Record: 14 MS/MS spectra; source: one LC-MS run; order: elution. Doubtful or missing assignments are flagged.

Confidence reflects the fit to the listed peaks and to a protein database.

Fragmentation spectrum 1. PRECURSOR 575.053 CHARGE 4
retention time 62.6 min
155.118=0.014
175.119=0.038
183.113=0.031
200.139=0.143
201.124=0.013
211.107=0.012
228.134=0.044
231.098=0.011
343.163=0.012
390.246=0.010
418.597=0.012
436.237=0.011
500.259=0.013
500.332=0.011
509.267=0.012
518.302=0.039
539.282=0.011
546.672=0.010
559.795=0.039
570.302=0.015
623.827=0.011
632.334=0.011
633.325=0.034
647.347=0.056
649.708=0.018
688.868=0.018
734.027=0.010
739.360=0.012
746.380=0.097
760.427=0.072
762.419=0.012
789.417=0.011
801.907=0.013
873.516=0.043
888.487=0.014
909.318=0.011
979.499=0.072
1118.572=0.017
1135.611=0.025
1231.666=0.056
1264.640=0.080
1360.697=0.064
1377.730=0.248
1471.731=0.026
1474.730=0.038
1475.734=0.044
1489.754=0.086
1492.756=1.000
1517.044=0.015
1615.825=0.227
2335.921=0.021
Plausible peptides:
* QKHTQALEELTEQLEQSKR with an M+1 precursor 0.99
Peak labels:
| m/z | ion |
|---|---|
| 175.119 | y1 |
| 390.246 | y3 |
| 436.237 | y7-NH3++ |
| 500.259 | y8-H2O++ |
| 509.267 | y8++ |
| 518.302 | y4 |
| 559.795 | y9++ |
| 570.302 | precursor-H2O++++ |
| 647.347 | y5 |
| 760.427 | y6 |
| 801.907 | y13++ |
| 888.487 | y7 |
| 1118.572 | y9 |
| 1231.666 | y10 |
| 1360.697 | y11 |
| 1471.731 | y12-H2O |
| 1489.754 | y12 |

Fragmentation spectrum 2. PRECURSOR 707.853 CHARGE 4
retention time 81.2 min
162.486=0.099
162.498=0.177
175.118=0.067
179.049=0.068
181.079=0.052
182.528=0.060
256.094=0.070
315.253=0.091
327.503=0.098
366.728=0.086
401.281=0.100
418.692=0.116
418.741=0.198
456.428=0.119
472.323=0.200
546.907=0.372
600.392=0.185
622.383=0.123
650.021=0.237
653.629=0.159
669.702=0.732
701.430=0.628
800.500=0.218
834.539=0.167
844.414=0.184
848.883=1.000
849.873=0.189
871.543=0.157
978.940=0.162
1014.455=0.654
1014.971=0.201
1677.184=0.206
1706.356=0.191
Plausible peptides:
* KGYFEDRRPSANC[Carbamidomethyl]DPYAVTQALIR with an M+1 precursor 0.90
Peak labels:
| m/z | ion |
|---|---|
| 175.118 | y1 |
| 401.281 | y3 |
| 472.323 | y4 |
| 600.392 | y5 |
| 701.430 | y6 |
| 800.500 | y7 |
| 848.883 | b14++ |
| 871.543 | y8 |
| 978.940 | b16++ |
| 1014.455 | b17++ |

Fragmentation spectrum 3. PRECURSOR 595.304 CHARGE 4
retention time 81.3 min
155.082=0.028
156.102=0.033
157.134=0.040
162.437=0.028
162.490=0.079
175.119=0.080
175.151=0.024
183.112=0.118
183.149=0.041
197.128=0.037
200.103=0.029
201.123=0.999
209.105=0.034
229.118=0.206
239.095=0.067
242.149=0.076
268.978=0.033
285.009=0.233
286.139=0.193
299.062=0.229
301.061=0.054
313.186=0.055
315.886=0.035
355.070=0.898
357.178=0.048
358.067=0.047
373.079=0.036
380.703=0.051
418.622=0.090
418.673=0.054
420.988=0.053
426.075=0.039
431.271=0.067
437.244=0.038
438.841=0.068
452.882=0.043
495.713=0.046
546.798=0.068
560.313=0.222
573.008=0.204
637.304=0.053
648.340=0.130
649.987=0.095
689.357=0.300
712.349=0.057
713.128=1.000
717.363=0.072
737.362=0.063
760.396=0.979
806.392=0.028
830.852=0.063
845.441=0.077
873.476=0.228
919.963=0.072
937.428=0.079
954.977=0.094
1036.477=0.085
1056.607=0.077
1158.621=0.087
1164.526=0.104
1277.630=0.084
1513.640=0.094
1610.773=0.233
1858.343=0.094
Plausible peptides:
* DLGAIAQVHAEN[Deamidated]GDIIAEEQKR 0.90
Peak labels:
| m/z | ion |
|---|---|
| 175.119 | y1 |
| 200.103 | internal-AQ |
| 201.123 | a2 |
| 209.105 | internal-HA |
| 229.118 | b2 |
| 242.149 | internal-LGA |
| 286.139 | b3 |
| 313.186 | internal-IAQ |
| 357.178 | b4 |
| 380.703 | y6++ |
| 431.271 | y3 |
| 437.244 | y7++ |
| 560.313 | y4 |
| 689.357 | y5 |
| 717.363 | y20+++ |
| 737.362 | y13++ |
| 760.396 | y6 |
| 873.476 | y7 |
| 954.977 | y17++ |
| 1158.621 | y10 |
| 1610.773 | y14 |

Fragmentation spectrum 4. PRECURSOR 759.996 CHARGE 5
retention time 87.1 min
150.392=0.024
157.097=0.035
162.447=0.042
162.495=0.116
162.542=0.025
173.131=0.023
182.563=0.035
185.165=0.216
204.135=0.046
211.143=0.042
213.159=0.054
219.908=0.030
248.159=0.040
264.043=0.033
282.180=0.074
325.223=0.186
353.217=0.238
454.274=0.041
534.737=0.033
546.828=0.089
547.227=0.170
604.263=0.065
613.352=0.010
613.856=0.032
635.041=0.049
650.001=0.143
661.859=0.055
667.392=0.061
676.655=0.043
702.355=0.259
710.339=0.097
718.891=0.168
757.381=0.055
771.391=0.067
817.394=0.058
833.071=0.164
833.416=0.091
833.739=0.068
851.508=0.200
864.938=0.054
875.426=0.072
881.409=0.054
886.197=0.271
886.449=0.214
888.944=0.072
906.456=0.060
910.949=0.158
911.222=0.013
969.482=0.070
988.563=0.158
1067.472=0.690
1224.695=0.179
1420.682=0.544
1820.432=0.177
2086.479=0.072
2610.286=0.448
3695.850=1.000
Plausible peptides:
* VGVSSDSVKNVIIWGNHSSTQYPDVHHAIVNLHGK with an M+1 precursor 0.80
Peak labels:
| m/z | ion |
|---|---|
| 157.097 | b2 |
| 204.135 | y2 |
| 454.274 | y4 |
| 661.859 | y12-NH3++ |
| 667.392 | y6 |
| 718.891 | y13++ |
| 833.071 | y22+++ |
| 851.508 | y8 |
| 906.456 | y16-NH3++ |
| 988.563 | y9 |
| 1224.695 | y11 |
| 2610.286 | y23 |
| 3695.850 | y34 |

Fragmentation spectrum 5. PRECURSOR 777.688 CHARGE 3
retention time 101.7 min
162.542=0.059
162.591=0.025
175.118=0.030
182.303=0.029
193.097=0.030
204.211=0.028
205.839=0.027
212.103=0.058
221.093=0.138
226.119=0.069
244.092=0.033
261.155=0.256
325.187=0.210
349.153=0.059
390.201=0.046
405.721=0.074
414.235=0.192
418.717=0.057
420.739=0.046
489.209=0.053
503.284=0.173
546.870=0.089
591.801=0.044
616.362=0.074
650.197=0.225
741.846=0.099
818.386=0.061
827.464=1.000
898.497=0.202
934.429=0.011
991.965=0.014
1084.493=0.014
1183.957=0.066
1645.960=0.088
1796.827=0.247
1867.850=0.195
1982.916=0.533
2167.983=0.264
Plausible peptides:
* YGQDATNVGDEGGFAPNILENK + a sodium ion in place of a proton (+21.982 Da) (site open) 0.90
Peak labels:
| m/z | ion |
|---|---|
| 193.097 | a2 |
| 212.103 | internal-PN |
| 221.093 | b2 |
| 244.092 | internal-QD |
| 261.155 | y2 |
| 325.187 | internal-PNI |
| 349.153 | b3 |
| 390.201 | y3 |
| 405.721 | y7-NH3++ |
| 414.235 | y7++ |
| 503.284 | y4 |
| 616.362 | y5 |
| 741.846 | y14++ |
| 827.464 | y7 |
| 898.497 | y8 |
| 934.429 | y18++ |
| 991.965 | y19++ |
| 1084.493 | y21++ |
| 1796.827 | y17 |
| 1867.850 | y18 |
| 1982.916 | y19 |
| 2167.983 | y21 |

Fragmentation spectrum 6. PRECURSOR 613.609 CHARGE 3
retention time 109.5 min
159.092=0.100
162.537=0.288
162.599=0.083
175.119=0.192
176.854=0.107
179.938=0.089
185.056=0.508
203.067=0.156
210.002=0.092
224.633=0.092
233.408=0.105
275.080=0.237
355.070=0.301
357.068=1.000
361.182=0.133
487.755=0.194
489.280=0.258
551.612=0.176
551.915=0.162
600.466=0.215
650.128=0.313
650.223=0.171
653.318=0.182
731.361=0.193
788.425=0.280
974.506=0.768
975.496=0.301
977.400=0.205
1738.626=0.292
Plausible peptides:
* DDFNC[Carbamidomethyl]NVWDALKADR 0.90
Peak labels:
| m/z | ion |
|---|---|
| 159.092 | imm. W |
| 175.119 | y1 |
| 203.067 | a2 |
| 361.182 | y3 |
| 487.755 | y8++ |
| 489.280 | y4 |
| 731.361 | y12++ |
| 788.425 | y7 |
| 974.506 | y8 |

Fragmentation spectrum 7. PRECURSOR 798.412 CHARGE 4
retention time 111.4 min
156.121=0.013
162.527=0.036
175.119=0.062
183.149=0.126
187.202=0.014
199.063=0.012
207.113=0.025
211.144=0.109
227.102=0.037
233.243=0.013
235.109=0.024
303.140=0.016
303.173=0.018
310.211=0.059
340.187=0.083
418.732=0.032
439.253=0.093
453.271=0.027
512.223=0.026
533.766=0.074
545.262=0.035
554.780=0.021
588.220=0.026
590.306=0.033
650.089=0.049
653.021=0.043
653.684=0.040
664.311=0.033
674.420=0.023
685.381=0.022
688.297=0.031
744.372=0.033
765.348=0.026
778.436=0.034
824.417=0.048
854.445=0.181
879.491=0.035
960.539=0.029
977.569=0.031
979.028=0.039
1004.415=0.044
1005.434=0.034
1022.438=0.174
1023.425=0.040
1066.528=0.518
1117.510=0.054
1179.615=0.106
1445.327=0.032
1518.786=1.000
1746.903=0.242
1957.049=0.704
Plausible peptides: not identified

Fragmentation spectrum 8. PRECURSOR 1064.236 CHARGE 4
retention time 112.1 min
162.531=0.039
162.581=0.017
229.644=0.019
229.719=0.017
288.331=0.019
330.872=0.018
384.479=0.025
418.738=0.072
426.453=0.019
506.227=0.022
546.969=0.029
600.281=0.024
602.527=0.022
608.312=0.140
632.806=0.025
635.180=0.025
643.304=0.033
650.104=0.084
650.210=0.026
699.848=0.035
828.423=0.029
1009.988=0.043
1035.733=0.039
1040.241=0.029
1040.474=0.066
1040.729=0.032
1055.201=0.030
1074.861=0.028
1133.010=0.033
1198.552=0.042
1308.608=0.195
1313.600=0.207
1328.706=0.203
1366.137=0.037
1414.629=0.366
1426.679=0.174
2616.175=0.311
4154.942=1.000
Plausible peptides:
* RRLS[Phospho]DSSFVANLPN[Deamidated]GYMMDLQRPSSSSSSSSPASPATER 0.60
Peak labels:
| m/z | ion |
|---|---|
| 506.227 | b8-H2O++ |
| 600.281 | b10++ |
| 608.312 | b11-H3PO4++ |
| 643.304 | y6-NH3 |
| 828.423 | y8 |
| 1009.988 | y20++ |
| 1133.010 | y22++ |
| 1198.552 | y23++ |
| 1308.608 | y25++ |
| 1313.600 | b11 |
| 1328.706 | b12-H3PO4 |
| 1414.629 | y27++ |
| 1426.679 | b12 |
| 2616.175 | y25 |

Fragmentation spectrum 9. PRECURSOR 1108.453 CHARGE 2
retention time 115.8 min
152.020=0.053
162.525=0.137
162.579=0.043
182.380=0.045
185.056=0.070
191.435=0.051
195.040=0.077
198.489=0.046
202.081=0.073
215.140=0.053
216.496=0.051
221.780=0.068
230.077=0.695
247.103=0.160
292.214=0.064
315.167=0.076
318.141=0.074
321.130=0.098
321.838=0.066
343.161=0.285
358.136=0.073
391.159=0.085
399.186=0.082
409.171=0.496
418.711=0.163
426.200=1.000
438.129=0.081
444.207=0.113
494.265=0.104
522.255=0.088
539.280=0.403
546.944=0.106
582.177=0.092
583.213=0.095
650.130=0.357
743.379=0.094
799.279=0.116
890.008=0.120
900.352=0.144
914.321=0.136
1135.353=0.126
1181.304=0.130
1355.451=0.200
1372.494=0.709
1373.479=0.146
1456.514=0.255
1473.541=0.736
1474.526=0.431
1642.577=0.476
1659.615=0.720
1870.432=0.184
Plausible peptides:
* DNLTLWTSDQQDSEAGDANN and a sodium ion in place of a proton (+21.982 Da), position not fixed by the fragments 0.90
Peak labels:
| m/z | ion |
|---|---|
| 195.040 | internal-GD[Cation:Na] |
| 202.081 | a2 |
| 215.140 | internal-LT |
| 230.077 | b2 |
| 247.103 | y2 |
| 315.167 | a3 |
| 318.141 | y3 |
| 343.161 | b3 |
| 426.200 | b4-H2O |
| 438.129 | y4-NH3 |
| 444.207 | b4 |
| 539.280 | b5-H2O |
| 583.213 | y6 |
| 743.379 | b6 |
| 799.279 | y8 |
| 914.321 | y9 |
| 1355.451 | y13-NH3 |
| 1372.494 | y13 |
| 1456.514 | y14-NH3 |
| 1473.541 | y14 |
| 1642.577 | y15-NH3 |
| 1659.615 | y15 |

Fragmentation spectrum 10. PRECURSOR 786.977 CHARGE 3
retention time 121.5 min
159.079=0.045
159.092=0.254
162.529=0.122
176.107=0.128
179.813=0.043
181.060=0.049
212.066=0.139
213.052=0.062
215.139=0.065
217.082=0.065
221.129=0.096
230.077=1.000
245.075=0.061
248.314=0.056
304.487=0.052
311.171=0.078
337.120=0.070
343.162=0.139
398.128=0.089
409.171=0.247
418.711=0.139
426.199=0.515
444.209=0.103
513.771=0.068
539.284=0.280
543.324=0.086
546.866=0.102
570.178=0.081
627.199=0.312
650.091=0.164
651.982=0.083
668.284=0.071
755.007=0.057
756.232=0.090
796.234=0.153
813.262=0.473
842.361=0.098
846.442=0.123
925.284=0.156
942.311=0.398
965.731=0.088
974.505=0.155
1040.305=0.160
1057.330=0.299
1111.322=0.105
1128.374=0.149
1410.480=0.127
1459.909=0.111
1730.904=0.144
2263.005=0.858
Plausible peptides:
* DNLTLWTSDNAADEGEGGDGGEN plus a sodium ion in place of a proton (+21.982 Da), site not determined 0.90
Peak labels:
| m/z | ion |
|---|---|
| 159.092 | imm. W |
| 212.066 | b2-H2O |
| 213.052 | b2-NH3 |
| 215.139 | internal-LT |
| 217.082 | internal-DE-CO |
| 230.077 | b2 |
| 245.075 | internal-DE |
| 343.162 | b3 |
| 398.128 | y4 |
| 426.199 | b4-H2O |
| 444.209 | b4 |
| 539.284 | b5-H2O |
| 570.178 | y6 |
| 627.199 | y7 |
| 796.234 | y9-NH3 |
| 813.262 | y9 |
| 925.284 | y10-NH3 |
| 942.311 | y10 |
| 1040.305 | y11-NH3 |
| 1057.330 | y11 |
| 1128.374 | y12 |
| 1410.480 | y15-H2O |

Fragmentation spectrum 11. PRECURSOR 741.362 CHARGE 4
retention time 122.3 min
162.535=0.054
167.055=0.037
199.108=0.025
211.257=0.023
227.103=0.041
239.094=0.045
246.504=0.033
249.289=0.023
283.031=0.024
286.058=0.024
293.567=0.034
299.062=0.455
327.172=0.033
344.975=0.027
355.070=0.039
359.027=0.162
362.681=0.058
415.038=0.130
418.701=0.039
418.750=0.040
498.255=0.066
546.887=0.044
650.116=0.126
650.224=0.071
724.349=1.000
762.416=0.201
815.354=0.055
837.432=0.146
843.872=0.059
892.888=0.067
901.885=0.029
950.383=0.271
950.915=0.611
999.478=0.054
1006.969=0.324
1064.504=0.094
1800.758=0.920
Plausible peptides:
* N[Deamidated]GPDSDRLPTSHTC[Carbamidomethyl]FNVLLLPEYSTK 0.45
Peak labels:
| m/z | ion |
|---|---|
| 199.108 | internal-PT |
| 227.103 | internal-PE |
| 362.681 | y6++ |
| 498.255 | y4 |
| 724.349 | y6 |
| 837.432 | y7 |
| 843.872 | b15++ |
| 1006.969 | b18++ |
| 1800.758 | b16 |

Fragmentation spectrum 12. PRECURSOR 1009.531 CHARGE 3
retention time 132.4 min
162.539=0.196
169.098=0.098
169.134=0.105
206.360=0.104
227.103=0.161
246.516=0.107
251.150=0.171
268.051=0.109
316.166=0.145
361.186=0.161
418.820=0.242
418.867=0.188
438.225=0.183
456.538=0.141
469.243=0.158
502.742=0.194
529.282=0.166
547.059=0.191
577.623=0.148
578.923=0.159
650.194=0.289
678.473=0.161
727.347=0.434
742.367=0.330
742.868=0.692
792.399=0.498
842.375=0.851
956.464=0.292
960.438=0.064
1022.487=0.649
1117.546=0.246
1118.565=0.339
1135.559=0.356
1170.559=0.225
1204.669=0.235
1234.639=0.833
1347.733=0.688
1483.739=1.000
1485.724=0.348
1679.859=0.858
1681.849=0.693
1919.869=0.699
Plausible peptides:
* HIADLAGNTELVLPVPAFNVIN[Deamidated]GGSHAGNK 0.90
Peak labels:
| m/z | ion |
|---|---|
| 169.098 | internal-PA |
| 251.150 | b2 |
| 316.166 | internal-PAF |
| 361.186 | internal-FNV |
| 438.225 | b9-H2O++ |
| 502.742 | b10-H2O++ |
| 727.347 | y8 |
| 742.367 | y15++ |
| 792.399 | b8 |
| 842.375 | y9 |
| 1022.487 | b10 |
| 1234.639 | b12 |
| 1347.733 | b13 |
| 1483.739 | y15 |
| 1679.859 | y17 |

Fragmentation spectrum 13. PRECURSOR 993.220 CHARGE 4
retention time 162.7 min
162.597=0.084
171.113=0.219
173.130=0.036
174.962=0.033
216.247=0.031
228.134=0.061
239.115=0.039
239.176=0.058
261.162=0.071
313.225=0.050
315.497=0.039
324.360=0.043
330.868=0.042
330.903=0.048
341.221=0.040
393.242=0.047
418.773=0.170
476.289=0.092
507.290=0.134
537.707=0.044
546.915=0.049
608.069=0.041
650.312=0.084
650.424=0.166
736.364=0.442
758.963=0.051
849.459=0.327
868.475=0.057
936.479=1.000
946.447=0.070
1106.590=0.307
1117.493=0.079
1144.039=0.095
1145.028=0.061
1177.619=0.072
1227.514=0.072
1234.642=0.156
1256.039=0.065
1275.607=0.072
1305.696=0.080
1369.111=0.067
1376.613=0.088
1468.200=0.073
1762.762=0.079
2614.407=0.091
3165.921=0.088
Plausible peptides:
* GILGYTEDSVVSSDFIGDTHSSIFDAGAGISLNDNFVK and a sodium ion in place of a proton (+21.982 Da), position not fixed by the fragments 0.40
Peak labels:
| m/z | ion |
|---|---|
| 171.113 | b2 |
| 228.134 | internal-LN |
| 239.115 | internal-TH |
| 261.162 | internal-FI |
| 313.225 | a4 |
| 341.221 | b4 |
| 507.290 | y4 |
| 736.364 | y6 |
| 849.459 | y7 |
| 936.479 | y8 |
| 1106.590 | y10 |
| 1144.039 | y22++ |
| 1177.619 | y11 |
| 1234.642 | y12 |
| 1275.607 | b24++ |
| 1305.696 | y13 |
| 1468.200 | y28++ |

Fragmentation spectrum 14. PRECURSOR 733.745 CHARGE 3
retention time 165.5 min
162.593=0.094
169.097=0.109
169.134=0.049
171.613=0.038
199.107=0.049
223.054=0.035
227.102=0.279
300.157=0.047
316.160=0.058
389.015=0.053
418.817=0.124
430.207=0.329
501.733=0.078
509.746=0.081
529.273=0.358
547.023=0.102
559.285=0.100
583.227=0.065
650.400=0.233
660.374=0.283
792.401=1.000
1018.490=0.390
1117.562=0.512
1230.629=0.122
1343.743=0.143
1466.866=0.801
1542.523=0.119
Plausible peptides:
* HIADLAGNPEVILPVPAFNVI 0.90
Peak labels:
| m/z | ion |
|---|---|
| 169.097 | internal-PA |
| 199.107 | internal-PE-CO |
| 227.102 | internal-PE |
| 300.157 | internal-IAD |
| 430.207 | internal-PAFN |
| 509.746 | b10++ |
| 529.273 | internal-PAFNV |
| 559.285 | b11++ |
| 660.374 | y6 |
| 792.401 | b8 |
| 1018.490 | b10 |
| 1117.562 | b11 |
| 1230.629 | b12 |
| 1343.743 | b13 |

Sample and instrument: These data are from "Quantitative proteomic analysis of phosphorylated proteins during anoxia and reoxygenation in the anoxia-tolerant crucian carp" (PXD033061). The biological source of the sample is Carassius carassius. Sample details: material: brain; extract: phosphopeptides (TiO2 enrichment). Protease: trypsin. The mass spectrometer used for acquisition was Q Exactive.